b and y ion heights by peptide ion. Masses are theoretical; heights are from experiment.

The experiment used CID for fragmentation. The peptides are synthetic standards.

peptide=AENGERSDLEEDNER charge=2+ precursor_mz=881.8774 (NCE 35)
[304.162,4] = y2
[418.204,55] = y3
[452.704,3] = y7²⁺
[510.217,2] = y8²⁺
[533.231,17] = y4
[553.733,2] = y9²⁺
[615.765,3] = b11²⁺
[631.784,21] = y10²⁺
[657.295,13] = b6
[662.274,31] = y5
[673.279,3] = b12²⁺
[696.305,3] = y11²⁺
[724.816,5] = y12²⁺
[730.300,1] = b13²⁺
[744.327,1] = b7
[781.838,100] = y13²⁺
[791.317,13] = y6
[794.822,3] = b14²⁺
[846.359,13] = y14²⁺
[859.354,85] = b8
[904.401,77] = y7
[972.438,9] = b9
[1019.428,4] = y8
[1101.481,26] = b10
[1106.460,25] = y9
[1230.523,20] = b11
[1262.561,2] = y10
[1345.550,90] = b12
[1459.593,3] = b13
[1588.636,15] = b14

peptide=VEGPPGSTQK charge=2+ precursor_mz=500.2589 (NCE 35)
[229.118,33] = b2
[286.140,6] = b3
[357.693,6] = y7²⁺
[376.219,1] = y3
[383.193,1] = b4
[386.203,29] = y8²⁺
[450.725,5] = y9²⁺
[463.251,1] = y4
[480.245,2] = b5
[520.273,4] = y5
[617.325,12] = y6
[714.378,13] = y7
[771.400,100] = y8
[853.405,2] = b9
[900.442,2] = y9

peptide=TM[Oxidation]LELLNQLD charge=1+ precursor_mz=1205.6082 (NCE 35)
[362.174,2] = b3
[489.230,2] = y4
[491.217,5] = b4
[602.314,7] = y5
[604.301,16] = b5
[715.398,15] = y6
[717.385,37] = b6
[831.428,17] = b7
[844.441,6] = y7
[957.525,9] = y8
[959.487,65] = b8
[1072.571,100] = b9

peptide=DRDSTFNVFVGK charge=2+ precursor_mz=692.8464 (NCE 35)
[204.134,7] = y2
[272.135,3] = b2
[303.203,13] = y3
[387.162,6] = b3
[418.680,2] = b7²⁺
[450.271,23] = y4
[468.215,9] = b8²⁺
[474.194,1] = b4
[541.749,4] = b9²⁺
[549.340,5] = y5
[575.242,3] = b5
[591.283,2] = b10²⁺
[619.794,2] = b11²⁺
[635.333,100] = y11²⁺
[663.382,5] = y6
[722.310,5] = b6
[810.451,3] = y7
[836.353,16] = b7
[911.499,1] = y8
[935.422,40] = b8
[998.531,7] = y9
[1082.490,38] = b9
[1113.557,5] = y10
[1181.559,38] = b10
[1238.580,11] = b11

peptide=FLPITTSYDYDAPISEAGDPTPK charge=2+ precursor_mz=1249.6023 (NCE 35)
[442.266,11] = y4
[471.297,1] = b4
[557.293,2] = y5
[572.344,2] = b5
[614.314,5] = y6
[673.392,2] = b6
[685.352,7] = y7
[760.424,4] = b7
[814.394,3] = y8
[869.894,2] = y16²⁺
[901.426,17] = y9
[923.487,6] = b8
[1014.510,5] = y10
[1038.514,8] = b9
[1071.000,1] = y20²⁺
[1111.563,76] = y11
[1119.526,100] = y21²⁺
[1176.068,2] = y22²⁺
[1182.600,37] = y12
[1201.578,7] = b10
[1297.627,25] = y13
[1316.604,11] = b11
[1387.642,17] = b12
[1460.690,21] = y14
[1575.717,25] = y15
[1597.778,4] = b14
[1738.781,15] = y16
[1813.853,3] = b16
[1825.813,12] = y17
[1884.890,2] = b17
[1926.860,7] = y18

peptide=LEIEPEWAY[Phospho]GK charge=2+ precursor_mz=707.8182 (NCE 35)
[243.134,18] = b2
[356.218,9] = b3
[447.164,7] = y3
[465.691,11] = y7²⁺
[485.261,24] = b4
[518.201,9] = y4
[530.213,1] = y8²⁺
[586.755,24] = y9²⁺
[651.276,3] = y10²⁺
[833.323,2] = y6
[897.435,6] = b7
[930.376,100] = y7
[968.472,5] = b8
[1059.418,11] = y8
[1172.502,21] = y9
[1211.502,3] = b9

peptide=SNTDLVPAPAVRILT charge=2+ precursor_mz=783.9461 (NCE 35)
[418.157,2] = b4
[502.335,3] = y4
[531.241,5] = b5
[601.403,2] = y5
[630.309,33] = b6
[667.875,3] = b13²⁺
[683.409,1] = y13²⁺
[724.417,19] = b14²⁺
[727.362,3] = b7
[769.493,7] = y7
[798.399,3] = b8
[937.583,100] = y9
[1036.651,9] = y10
[1065.557,2] = b11
[1149.735,1] = y11

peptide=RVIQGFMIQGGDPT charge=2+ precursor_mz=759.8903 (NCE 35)
[217.118,13] = y2
[332.145,7] = y3
[369.261,13] = b3
[446.188,11] = y5
[473.271,9] = b8²⁺
[497.319,13] = b4
[537.300,7] = b9²⁺
[554.341,4] = b5
[565.811,2] = b10²⁺
[574.247,38] = y6
[594.321,62] = b11²⁺
[651.835,13] = b12²⁺
[687.331,22] = y7
[700.361,73] = b13²⁺
[701.409,62] = b6
[818.371,18] = y8
[832.450,24] = b7
[945.534,58] = b8
[1022.461,11] = y10
[1073.592,40] = b9
[1130.614,11] = b10
[1150.520,16] = y11
[1187.635,11] = b11
[1263.604,2] = y12
[1302.662,100] = b12

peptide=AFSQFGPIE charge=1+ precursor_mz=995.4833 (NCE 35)
[306.145,1] = b3
[358.197,13] = y3
[415.219,29] = y4
[434.203,3] = b4
[562.287,58] = y5
[581.272,28] = b5
[638.293,30] = b6
[690.346,17] = y6
[735.346,4] = b7
[777.378,100] = y7
[848.430,96] = b8
[924.446,21] = y8

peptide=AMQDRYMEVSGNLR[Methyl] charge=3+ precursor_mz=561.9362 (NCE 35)
[189.135,9] = y1
[203.085,3] = b2
[280.661,8] = y5²⁺
[301.639,2] = b5²⁺
[302.219,4] = y2
[330.195,16] = y6²⁺
[331.143,5] = b3
[383.171,27] = b6²⁺
[394.717,6] = y7²⁺
[416.262,11] = y3
[446.170,4] = b4
[448.691,13] = b7²⁺
[460.237,9] = y8²⁺
[473.283,100] = y4
[513.213,75] = b8²⁺
[541.769,11] = y9²⁺
[602.271,4] = b5
[606.263,78] = b10²⁺
[619.819,3] = y10²⁺
[634.774,7] = b11²⁺
[659.383,34] = y6
[677.333,15] = y11²⁺
[691.795,4] = b12²⁺
[741.362,49] = y12²⁺
[748.337,6] = b13²⁺
[765.335,6] = b6
[788.426,15] = y7
[896.375,26] = b7
[919.467,3] = y8
[1025.418,26] = b8
[1124.486,4] = b9

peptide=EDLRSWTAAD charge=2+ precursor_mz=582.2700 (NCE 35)
[205.082,12] = y2
[245.077,2] = b2
[276.119,6] = y3
[377.167,9] = y4
[444.714,2] = b7²⁺
[460.235,1] = y8²⁺
[480.233,23] = b8²⁺
[514.262,8] = b4
[515.751,100] = b9²⁺
[517.749,6] = y9²⁺
[563.246,7] = y5
[601.294,2] = b5
[650.278,4] = y6
[787.373,14] = b6
[806.379,3] = y7
[888.421,18] = b7
[919.463,2] = y8
[959.458,35] = b8
[1030.495,4] = b9

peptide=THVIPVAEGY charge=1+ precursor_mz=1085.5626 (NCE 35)
[338.182,11] = b3
[439.182,5] = y4
[451.266,17] = b4
[538.251,1] = y5
[548.319,3] = b5
[635.304,100] = y6
[647.388,13] = b6
[718.425,11] = b7
[748.388,24] = y7
[847.467,50] = b8
[904.489,29] = b9

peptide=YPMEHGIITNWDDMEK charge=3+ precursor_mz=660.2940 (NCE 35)
[261.123,6] = b2
[276.155,4] = y2
[319.129,5] = y5²⁺
[329.636,5] = b5²⁺
[358.147,5] = b6²⁺
[392.164,8] = b3
[407.196,13] = y3
[412.168,6] = y6²⁺
[414.689,33] = b7²⁺
[469.190,15] = y7²⁺
[471.231,30] = b8²⁺
[519.714,38] = y8²⁺
[521.206,8] = b4
[522.223,51] = y4
[576.255,35] = y9²⁺
[578.776,28] = b10²⁺
[632.798,7] = y10²⁺
[637.250,75] = y5
[671.816,6] = b11²⁺
[715.287,28] = b6
[729.838,20] = y12²⁺
[786.843,13] = b13²⁺
[794.359,5] = y13²⁺
[823.329,100] = y6
[828.371,71] = b7
[852.363,10] = b14²⁺
[859.879,57] = y14²⁺
[908.406,76] = y15²⁺
[916.885,11] = b15²⁺
[937.372,81] = y7
[941.455,51] = b8
[1038.420,76] = y8
[1042.503,8] = b9
[1151.504,22] = y9
[1156.546,8] = b10
[1321.609,2] = y11